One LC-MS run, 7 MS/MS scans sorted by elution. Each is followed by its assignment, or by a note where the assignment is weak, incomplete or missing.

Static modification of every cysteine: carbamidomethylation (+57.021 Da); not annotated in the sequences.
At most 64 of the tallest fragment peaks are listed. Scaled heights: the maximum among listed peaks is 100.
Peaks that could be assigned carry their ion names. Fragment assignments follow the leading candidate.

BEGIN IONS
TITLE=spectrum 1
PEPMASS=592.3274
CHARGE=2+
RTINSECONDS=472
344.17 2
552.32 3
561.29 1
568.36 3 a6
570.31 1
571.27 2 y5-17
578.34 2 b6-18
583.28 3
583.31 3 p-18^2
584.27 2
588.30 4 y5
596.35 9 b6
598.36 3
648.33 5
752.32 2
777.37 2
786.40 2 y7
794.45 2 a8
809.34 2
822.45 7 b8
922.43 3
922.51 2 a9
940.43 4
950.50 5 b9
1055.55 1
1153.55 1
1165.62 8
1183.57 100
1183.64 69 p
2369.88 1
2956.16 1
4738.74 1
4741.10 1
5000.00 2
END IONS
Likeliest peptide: RGLAPTPEQSK
Match confidence: probable, 90%
Other contenders: none close
Bond coverage: 4 of 10
Measured neutral mass: 1182.640 Da
Probable second peptide in the scan: SRYESEGLSR/2 at m/z 592.29, with y6 648.33, b6 752.32, y7 777.37, b7 809.34, b8 922.43, y8 940.43

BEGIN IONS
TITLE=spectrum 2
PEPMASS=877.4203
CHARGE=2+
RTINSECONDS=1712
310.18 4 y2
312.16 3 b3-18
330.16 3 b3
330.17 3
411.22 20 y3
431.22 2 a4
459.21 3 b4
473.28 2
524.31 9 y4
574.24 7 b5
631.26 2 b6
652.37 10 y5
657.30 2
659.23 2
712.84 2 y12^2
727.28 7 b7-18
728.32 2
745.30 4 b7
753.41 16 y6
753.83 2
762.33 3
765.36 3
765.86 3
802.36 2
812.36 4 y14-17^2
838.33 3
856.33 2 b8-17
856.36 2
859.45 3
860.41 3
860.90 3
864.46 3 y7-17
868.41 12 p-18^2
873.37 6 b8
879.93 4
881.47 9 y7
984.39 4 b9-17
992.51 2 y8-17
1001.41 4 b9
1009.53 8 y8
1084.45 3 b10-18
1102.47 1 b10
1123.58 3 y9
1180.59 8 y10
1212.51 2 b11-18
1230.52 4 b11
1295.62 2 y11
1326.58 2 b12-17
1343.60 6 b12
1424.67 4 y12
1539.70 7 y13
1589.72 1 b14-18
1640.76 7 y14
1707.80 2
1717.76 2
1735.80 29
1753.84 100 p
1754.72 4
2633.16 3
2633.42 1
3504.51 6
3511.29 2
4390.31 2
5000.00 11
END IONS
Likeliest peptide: LTDEDGNQQTQITYK
Match confidence: confident, 99%
Other contenders: none close
Bond coverage: 13 of 14
Measured neutral mass: 1752.826 Da

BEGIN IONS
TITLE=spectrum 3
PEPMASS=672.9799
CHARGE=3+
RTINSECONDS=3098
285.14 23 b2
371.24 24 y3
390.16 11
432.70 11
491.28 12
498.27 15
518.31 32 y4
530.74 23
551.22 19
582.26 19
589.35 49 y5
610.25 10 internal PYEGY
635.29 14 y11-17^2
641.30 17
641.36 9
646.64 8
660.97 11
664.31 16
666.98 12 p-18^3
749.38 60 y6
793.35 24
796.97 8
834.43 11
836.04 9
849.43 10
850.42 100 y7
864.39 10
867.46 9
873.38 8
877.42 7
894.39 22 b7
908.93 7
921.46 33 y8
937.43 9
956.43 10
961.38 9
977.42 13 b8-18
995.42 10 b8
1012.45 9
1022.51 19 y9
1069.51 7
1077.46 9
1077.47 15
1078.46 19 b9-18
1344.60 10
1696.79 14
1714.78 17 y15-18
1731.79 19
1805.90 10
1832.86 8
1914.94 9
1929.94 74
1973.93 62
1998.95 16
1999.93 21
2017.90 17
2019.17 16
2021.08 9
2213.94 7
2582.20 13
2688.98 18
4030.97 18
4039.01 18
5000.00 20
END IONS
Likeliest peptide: FHPYEGYTTATCAFPVR
Match confidence: confident, 99%
Other contenders: none close
Bond coverage: 9 of 16
Measured neutral mass: 2015.918 Da

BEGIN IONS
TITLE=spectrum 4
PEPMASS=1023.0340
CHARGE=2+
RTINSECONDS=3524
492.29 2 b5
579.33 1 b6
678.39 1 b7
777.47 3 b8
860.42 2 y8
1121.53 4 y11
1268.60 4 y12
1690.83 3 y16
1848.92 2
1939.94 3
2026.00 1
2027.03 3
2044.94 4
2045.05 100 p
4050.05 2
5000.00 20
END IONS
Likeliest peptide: IGAIHSVVFGGFSANNVAER
Match confidence: probable, 90%
Other contenders: none close
Bond coverage: 7 of 19
Measured neutral mass: 2044.053 Da

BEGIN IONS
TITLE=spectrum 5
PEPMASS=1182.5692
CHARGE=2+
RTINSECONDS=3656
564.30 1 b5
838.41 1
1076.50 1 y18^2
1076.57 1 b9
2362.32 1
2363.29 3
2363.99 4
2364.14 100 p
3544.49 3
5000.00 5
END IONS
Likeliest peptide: IVSTYLVHYGYCATAEQFNK
Match confidence: possible, 60%
Other contenders: none close
Measured neutral mass: 2363.124 Da

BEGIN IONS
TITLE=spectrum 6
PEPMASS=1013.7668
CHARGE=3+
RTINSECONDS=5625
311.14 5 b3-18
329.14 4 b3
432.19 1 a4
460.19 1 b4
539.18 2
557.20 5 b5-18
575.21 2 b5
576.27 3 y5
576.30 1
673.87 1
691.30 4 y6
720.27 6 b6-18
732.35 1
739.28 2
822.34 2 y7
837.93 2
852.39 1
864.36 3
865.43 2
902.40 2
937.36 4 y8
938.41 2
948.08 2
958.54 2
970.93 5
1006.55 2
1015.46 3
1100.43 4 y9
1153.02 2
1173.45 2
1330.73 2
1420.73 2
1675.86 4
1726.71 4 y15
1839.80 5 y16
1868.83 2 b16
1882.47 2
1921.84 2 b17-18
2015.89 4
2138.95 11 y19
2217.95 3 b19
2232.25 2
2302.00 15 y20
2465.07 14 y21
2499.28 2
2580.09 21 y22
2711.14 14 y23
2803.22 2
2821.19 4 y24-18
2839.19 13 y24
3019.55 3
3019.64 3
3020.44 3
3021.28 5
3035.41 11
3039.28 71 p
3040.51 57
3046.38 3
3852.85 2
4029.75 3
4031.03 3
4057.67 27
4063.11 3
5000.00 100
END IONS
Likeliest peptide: EAQMDYYDAILHVGDFAYDMDADQSR
Match confidence: confident, 99%
Other contenders: none close
Bond coverage: 14 of 25
Measured neutral mass: 3038.279 Da

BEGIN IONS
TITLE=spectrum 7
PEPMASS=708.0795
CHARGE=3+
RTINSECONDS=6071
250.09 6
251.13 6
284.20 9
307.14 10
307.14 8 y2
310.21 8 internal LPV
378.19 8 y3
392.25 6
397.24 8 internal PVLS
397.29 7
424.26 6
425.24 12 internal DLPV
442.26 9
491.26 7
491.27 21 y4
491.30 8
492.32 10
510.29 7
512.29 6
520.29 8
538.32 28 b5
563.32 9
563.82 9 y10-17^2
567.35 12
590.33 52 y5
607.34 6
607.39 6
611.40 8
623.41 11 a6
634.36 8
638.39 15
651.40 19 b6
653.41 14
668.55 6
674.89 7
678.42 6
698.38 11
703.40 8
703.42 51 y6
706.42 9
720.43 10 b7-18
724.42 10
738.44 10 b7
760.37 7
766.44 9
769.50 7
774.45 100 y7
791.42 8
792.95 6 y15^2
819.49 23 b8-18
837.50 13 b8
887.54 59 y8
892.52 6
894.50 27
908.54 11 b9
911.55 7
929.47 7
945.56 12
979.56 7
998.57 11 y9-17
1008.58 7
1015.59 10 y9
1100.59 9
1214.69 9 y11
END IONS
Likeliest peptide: IDLPVLSVAAQQIAIVLACK
Match confidence: confident, 99%
Other contenders: none close
Bond coverage: 13 of 19
Measured neutral mass: 2121.217 Da

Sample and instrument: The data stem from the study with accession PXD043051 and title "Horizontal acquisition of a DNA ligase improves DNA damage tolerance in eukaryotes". The analysed material came from Adineta vaga. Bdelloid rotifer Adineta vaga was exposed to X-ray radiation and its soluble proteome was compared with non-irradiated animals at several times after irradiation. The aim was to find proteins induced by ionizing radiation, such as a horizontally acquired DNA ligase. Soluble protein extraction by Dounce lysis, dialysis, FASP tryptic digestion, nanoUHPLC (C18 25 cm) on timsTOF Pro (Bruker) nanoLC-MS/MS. Sample conditions: material: whole animal soluble protein extract. The proteins underwent trypsin digestion. Recorded on timsTOF Pro.